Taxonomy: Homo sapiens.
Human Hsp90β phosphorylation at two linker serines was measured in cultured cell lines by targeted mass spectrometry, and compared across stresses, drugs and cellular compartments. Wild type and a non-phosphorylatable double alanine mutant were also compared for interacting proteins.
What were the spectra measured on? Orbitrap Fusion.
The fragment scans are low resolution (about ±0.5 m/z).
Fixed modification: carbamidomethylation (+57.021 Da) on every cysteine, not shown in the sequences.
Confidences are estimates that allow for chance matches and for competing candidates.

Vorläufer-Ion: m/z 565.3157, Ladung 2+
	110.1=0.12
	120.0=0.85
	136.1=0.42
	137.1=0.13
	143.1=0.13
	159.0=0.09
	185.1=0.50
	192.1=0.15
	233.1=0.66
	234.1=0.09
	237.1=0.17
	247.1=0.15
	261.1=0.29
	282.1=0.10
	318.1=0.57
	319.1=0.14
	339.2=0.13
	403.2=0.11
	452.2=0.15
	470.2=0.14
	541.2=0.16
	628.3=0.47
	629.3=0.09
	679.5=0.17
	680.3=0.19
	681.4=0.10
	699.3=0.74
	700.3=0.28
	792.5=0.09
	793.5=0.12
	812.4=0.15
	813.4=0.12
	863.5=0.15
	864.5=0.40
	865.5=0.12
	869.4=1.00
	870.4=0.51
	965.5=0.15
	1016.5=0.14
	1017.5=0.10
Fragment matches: 185.1 = y1 | 470.2 = y4 | 541.2 = y5 | 628.3 = y6 | 699.3 = y7 | 812.4 = y8 | 869.4 = y9 | 1016.5 = y10 | 261.1 = b2 | 318.1 = b3 | 282.1 = y2-H2O | 452.2 = y4-H2O | 233.1 = a2 | 403.2 = a4 | 120.0 = immonium F | 629.3 = y6 isotope | 700.3 = y7 isotope | 870.4 = y9 isotope | 1017.5 = y10 isotope
Top hit: LFGLASAAVDR(+10)
Reliability: 99%
Mods: a heavy SILAC label on R11 | Calculated mass: 1128.6167 Da | Intensity explained: 68% | Backbone bonds with an ion: 8 of 10 | Source protein: Conserved oligomeric Golgi complex subunit 7 (COG7, P83436) | Location: 398-408 | Taxon: Homo sapiens | Order not shown by the fragments: A8-D10